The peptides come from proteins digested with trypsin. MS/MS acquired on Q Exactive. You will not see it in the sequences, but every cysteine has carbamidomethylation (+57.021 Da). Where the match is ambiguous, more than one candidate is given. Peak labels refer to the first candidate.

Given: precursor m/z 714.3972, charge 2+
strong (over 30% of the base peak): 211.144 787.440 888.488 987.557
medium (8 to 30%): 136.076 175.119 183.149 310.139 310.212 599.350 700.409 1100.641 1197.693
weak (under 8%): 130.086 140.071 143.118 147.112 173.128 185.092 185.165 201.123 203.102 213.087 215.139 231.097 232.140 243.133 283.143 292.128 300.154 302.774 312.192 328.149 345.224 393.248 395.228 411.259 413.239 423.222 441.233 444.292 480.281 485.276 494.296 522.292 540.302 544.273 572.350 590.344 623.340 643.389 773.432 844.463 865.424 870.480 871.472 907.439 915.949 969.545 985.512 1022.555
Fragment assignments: 888.488 y9+ | 987.557 y10+ | 211.144 internal-PL | 787.440 y8+ | 183.149 internal-PL-CO | 700.409 y7+ | 1197.693 y12+ | 310.212 internal-PLV | 599.350 y12++ | 310.139 b3-H2O+ | 175.119 y1+ | 1100.641 y11+ | 423.222 b4-H2O+ | 232.140 y2+ | 201.123 internal-VT | 441.233 b4+ | 213.087 b2-H2O+ | 345.224 y3+ | 522.292 b5-H2O+ | 643.389 y6+ | 411.259 internal-TPLV | 572.350 y5+ | 203.102 a2+ | 444.292 y4+ | 231.097 b2+ | 173.128 internal-VT-CO | 590.344 y12-H2O++ | 540.302 b5+ | 413.239 a4+ | 312.192 internal-TPL | 623.340 b6-H2O+ | 870.480 y9-H2O+ | 328.149 b3+ | 969.545 y10-H2O+ | 485.276 y10-H2O++ | 300.154 a3+
Match: ETPLVTSGAQVIGR (confident, 99%)
Modified residues: none
Molecular formula: C61H106N18O21
Monoisotopic mass: 1426.7780 Da
Error: +1.3 ppm
Explained intensity: 86%
Bond coverage: 12 of 13
Measured neutral mass: 1426.780 Da
Residues the ladder does not order: E1-T2